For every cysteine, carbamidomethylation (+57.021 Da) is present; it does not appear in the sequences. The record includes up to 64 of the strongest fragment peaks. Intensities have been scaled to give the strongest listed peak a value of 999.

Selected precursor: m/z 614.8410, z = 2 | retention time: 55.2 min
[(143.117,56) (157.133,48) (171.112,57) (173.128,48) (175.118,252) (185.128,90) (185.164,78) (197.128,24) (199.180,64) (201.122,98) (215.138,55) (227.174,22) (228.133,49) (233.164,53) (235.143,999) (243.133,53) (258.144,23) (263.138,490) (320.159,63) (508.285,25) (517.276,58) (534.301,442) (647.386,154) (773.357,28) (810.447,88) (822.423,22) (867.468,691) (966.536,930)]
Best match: YVVGYIPYVR
Match probability: 0.99
Runners-up: none in contention
Formula: C61H89N13O14; Calculated monoisotopic mass: 1227.6652 Da; Precursor error: +1.8 ppm; Share of listed intensity explained: 82%; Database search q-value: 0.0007; Measured neutral mass: 1227.667 Da; Residues whose order the peaks leave open: Y1-V2, P7-V9
Fragment assignments: a2 235.143, y8 966.536, y7 867.468, b2 263.138, y4 534.301, y1 175.118, y5 647.386, y6 810.447, internal VGY 320.159, y4-NH3 517.276

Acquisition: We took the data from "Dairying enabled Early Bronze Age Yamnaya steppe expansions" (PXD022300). The sample: organism: Homo sapiens; material: dental calculus (ancient). Peptides were produced with trypsin as the protease. Spectra were acquired on Q Exactive HF.